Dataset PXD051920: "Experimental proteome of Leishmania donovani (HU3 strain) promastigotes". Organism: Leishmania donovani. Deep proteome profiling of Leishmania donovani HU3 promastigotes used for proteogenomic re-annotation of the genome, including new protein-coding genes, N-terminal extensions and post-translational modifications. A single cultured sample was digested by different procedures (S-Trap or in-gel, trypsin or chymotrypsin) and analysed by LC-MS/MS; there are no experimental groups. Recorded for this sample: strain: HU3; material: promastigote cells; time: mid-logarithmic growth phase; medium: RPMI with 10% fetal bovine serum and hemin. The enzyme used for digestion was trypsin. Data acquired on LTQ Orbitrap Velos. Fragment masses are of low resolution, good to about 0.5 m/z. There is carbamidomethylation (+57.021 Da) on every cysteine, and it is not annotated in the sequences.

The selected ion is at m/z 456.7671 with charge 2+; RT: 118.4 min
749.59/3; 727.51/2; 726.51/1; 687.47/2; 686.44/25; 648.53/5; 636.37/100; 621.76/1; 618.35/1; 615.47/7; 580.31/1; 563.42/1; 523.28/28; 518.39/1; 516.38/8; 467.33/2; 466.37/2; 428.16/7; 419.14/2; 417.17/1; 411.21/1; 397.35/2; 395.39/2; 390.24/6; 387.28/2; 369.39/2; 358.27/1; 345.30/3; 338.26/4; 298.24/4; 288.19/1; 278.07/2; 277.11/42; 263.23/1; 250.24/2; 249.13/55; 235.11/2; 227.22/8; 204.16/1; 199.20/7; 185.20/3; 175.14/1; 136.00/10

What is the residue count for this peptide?
8 amino acid residues.

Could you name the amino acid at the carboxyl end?
Lysine, written K.

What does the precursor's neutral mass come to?
With 1.00728 as the proton mass, (m/z − 1.00728) × 2 = 911.520 Da.

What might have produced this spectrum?
YLLGAFTK
Conf.: 0.99
Runners-up: none

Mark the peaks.
523.28: y5
636.37: y6
749.59: y7
277.11: b2
390.24: b3
249.13: a2

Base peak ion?
m/z 636.37 is due to y6, that is, the last 6 residues (LGAFTK), charge 1+.